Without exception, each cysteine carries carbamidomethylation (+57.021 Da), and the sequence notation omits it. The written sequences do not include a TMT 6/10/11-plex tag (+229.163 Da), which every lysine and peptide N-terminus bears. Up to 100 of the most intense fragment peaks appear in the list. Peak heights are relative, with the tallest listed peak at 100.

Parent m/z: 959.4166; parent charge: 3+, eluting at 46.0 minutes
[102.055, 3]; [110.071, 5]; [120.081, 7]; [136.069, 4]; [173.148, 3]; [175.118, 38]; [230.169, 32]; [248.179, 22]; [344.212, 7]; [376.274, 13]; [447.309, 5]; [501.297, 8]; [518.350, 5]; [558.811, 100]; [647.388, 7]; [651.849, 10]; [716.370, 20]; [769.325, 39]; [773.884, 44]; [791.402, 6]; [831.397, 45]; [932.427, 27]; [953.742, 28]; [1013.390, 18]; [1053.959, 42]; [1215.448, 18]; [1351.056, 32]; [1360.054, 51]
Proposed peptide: NNWKDWEDDSDEDMSNFDR
Probability correct: 99%
Runners-up: nothing close
Calculated monoisotopic mass: 2875.2397 Da
Intensity explained: 69%
Bond coverage: 10 of 18
Source protein: Prostaglandin E synthase 3 (PTGES3, Q15185)
Precursor neutral mass: 2875.228 Da
Fragment annotation: {"imm. E": 102.055, "imm. F": 120.081, "y1": 175.118, "whole tag": 230.169, "b1": 344.212, "b4 2+": 501.297, "b5 2+": 558.811, "b6 2+": 651.849, "b7 2+": 716.370, "y6": 769.325, "b8 2+": 773.884, "b9 2+": 831.397, "b11 2+": 932.427, "precursor-NH3 3+": 953.742, "y8": 1013.390, "y10": 1215.448}

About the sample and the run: Species sampled: Homo sapiens. Conditions of this sample: strain: NCI-H1155; material: cells; health: lung cancer cell line; dose: 1 µM; time: 3 h; extract: IMAC phosphopeptide enrichment; tmt channels: DMSO vehicle, foretinib, cabozantinib (duplicates each). Proteolysis: trypsin. Acquisition was done on Q Exactive.